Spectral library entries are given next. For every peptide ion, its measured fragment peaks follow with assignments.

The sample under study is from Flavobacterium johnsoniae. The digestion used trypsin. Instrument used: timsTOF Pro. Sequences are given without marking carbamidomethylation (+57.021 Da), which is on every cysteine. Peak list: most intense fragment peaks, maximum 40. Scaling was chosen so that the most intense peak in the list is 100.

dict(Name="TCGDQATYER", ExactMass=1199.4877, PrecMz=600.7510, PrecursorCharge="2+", msms=[(227.051, 21.20), (262.082, 17.09, "b2"), (326.144, 17.72), (335.078, 26.59), (385.662, 20.57), (407.162, 18.68), (473.205, 11.71), (511.980, 7.59), (542.712, 5.70), (550.222, 22.79, "y9++"), (583.241, 15.82), (592.255, 29.42), (592.737, 27.22), (602.360, 27.54), (633.222, 10.76, "b6"), (732.329, 12.02), (734.280, 12.34, "b7"), (767.361, 30.05, "y6"), (768.375, 26.27), (768.394, 18.04), (883.394, 18.36), (925.326, 12.02), (939.409, 100.00, "y8"), (942.417, 26.59), (1099.442, 9.81, "y9")])
Assignment confidence: confident

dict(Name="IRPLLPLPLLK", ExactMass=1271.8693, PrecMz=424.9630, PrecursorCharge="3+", msms=[(260.193, 3.36, "y2"), (269.108, 6.92), (270.192, 9.91, "b2"), (270.224, 5.51), (282.155, 5.89), (283.439, 3.08), (308.193, 10.38), (321.246, 7.10), (322.223, 5.23), (325.223, 6.73), (326.218, 4.11), (360.133, 6.45), (366.254, 8.97), (368.249, 6.63), (373.277, 3.18, "y3"), (378.225, 3.83), (412.319, 3.83), (421.280, 14.21, "PLLP internal"), (452.328, 16.44), (468.368, 2.71), (470.329, 26.17, "y4"), (480.329, 87.11, "b4"), (489.337, 5.23), (496.365, 4.39), (506.381, 3.36), (524.315, 5.23), (536.367, 5.98), (553.201, 6.17), (565.376, 2.90), (565.419, 51.61, "a5"), (583.420, 14.86, "y5"), (593.394, 7.20), (593.410, 100.00, "b5"), (596.417, 7.29), (617.364, 4.30), (680.470, 62.26, "y6"), (775.559, 5.98), (795.573, 3.08), (803.570, 4.11), (903.471, 4.49)])
Assignment confidence: confident

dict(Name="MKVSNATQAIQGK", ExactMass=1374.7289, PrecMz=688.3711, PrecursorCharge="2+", msms=[(252.172, 2.04), (256.161, 2.83), (332.188, 2.09, "y3"), (359.213, 4.28, "b3"), (362.209, 1.59), (365.202, 1.45), (372.183, 1.88), (418.250, 1.56, "a4"), (446.243, 2.40, "b4"), (455.223, 1.35), (516.316, 1.51, "y5"), (517.311, 2.25), (524.282, 1.16), (542.291, 1.48), (596.281, 1.16), (614.350, 1.24, "y12-NH3++"), (623.367, 1.16), (627.353, 2.59, "y6-NH3"), (631.315, 1.51, "b6"), (644.368, 1.32, "y6"), (679.358, 4.60, "precursor-H2O++"), (680.859, 1.69), (690.380, 5.05), (732.372, 2.93, "b7"), (745.420, 5.44, "y7"), (773.402, 1.19), (785.413, 1.35), (816.458, 5.82, "y8"), (913.523, 2.38), (930.513, 1.53, "y9"), (931.455, 2.51), (931.466, 3.07, "b9"), (1017.539, 8.51, "y10"), (1018.520, 2.04), (1045.563, 1.98), (1046.538, 1.30), (1116.603, 6.45, "y11"), (1117.640, 2.56), (1244.683, 4.97, "y12"), (1375.734, 100.00, "precursor")])
Assignment confidence: confident